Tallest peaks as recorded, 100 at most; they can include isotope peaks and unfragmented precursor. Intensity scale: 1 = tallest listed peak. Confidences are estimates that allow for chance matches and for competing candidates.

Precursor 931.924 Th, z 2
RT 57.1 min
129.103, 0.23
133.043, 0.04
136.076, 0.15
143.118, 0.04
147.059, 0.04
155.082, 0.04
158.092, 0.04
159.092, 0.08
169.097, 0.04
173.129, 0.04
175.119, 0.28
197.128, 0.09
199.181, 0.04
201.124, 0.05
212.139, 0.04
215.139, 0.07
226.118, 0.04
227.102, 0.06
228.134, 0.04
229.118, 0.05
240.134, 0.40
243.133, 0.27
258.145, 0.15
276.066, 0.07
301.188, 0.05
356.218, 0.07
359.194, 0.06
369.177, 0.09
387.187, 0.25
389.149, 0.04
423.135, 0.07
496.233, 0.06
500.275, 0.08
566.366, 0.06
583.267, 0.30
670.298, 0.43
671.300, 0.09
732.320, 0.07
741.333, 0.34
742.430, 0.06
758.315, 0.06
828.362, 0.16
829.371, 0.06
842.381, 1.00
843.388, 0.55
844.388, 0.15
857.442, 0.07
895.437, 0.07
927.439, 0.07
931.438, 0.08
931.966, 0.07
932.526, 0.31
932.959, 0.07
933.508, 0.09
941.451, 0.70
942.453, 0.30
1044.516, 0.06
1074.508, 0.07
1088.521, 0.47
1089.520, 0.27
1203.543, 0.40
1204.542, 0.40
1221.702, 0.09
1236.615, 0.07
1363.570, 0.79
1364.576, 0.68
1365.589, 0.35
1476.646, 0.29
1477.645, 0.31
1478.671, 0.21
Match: GSLELC(+57.02)DFVTASSFC(+71.04)R
Estimated confidence: 75%
Measured neutral mass: 1861.833 Da
Matched peaks:
y7 842.38
y11 1363.57
y8 941.45
y11+i 1364.58
y7+i 843.39
y9 1088.52
y5 670.30
y10 1203.54
b3-H2O 240.13
y10+i 1204.54
y11+2i 1365.59
y6 741.33
y12+i 1477.65
y8+i 942.45
y4 583.27
y12 1476.65
y1 175.12
int LE 243.13
y9+i 1089.52
b4 387.19
y7+2i 844.39
b3 258.15
b4-H2O 369.18
y5+i 671.30
b5 500.28
int LEL 356.22
int C(+57.02)DF 423.14
int LE-CO 215.14
int C(+57.02)D 276.07
y3 496.23
a4 359.19
int SL 201.12
int LC(+57.02)D 389.15
immonium C(cam) 133.04
int SL-CO 173.13
y1-NH3 158.09

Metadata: Origin (species): Homo sapiens. Conditions of this sample: strain: HEK293T; material: cells; treatment: paclitaxel (mitotic arrest); time: mitosis; medium: DMEM with 10% fetal bovine serum; extract: anti-FLAG immunoprecipitation, in-gel digest. The digest was prepared with trypsin. Instrument: Q Exactive HF; fragmentation: HCD.